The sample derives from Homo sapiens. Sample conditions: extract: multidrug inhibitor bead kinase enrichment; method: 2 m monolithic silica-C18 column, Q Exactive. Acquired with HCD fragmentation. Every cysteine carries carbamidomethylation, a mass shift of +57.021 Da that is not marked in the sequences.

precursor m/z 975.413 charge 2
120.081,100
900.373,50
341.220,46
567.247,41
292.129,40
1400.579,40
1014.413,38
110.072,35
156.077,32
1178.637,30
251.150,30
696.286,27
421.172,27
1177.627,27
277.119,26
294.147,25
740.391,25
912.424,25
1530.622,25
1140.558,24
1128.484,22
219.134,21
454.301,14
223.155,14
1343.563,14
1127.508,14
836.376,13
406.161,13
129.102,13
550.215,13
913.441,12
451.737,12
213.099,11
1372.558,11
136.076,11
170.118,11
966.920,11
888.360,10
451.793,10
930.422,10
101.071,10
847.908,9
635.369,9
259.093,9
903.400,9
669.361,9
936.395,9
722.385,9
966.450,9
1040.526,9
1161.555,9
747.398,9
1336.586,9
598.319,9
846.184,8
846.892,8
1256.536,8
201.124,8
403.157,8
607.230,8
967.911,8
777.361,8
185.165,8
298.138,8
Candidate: SGFEEGSELNGFEGTDM[Oxidation]K 0.99
Mods: oxidation on M17; Calculated monoisotopic mass: 1948.7997 Da; Matched intensity: 45%; Cleavages seen: 11 of 17; Order taken from the database: S1-F3, G11-F12, G14-D16, M17-K18
Fragment matches:
120.081,100 imm F
900.373,50 y8
341.220,46 none
567.247,41 y5
292.129,40 b3
1400.579,40 y13
1014.413,38 y9
110.072,35 none
156.077,32 none
1178.637,30 none
251.150,30 none
696.286,27 y6
421.172,27 b4
1177.627,27 none
277.119,26 y2-17
294.147,25 y2
740.391,25 none
912.424,25 none
1530.622,25 none
1140.558,24 none
1128.484,22 none
219.134,21 none
454.301,14 none
223.155,14 none
1343.563,14 y12
1127.508,14 y10
836.376,13 y8-64
406.161,13 int. FEE
129.102,13 y1-18
550.215,13 b5
913.441,12 none
451.737,12 none
213.099,11 none
1372.558,11 none
136.076,11 none
170.118,11 none
966.920,11 none
888.360,10 none
451.793,10 none
930.422,10 none
101.071,10 none
847.908,9 none
635.369,9 none
259.093,9 int. EE
903.400,9 none
669.361,9 none
936.395,9 b9
722.385,9 none
966.450,9 none
1040.526,9 none
1161.555,9 none
747.398,9 none
1336.586,9 none
598.319,9 none
846.184,8 none
846.892,8 none
1256.536,8 y11
201.124,8 none
403.157,8 b4-18
607.230,8 b6
967.911,8 none
777.361,8 none
185.165,8 none
298.138,8 none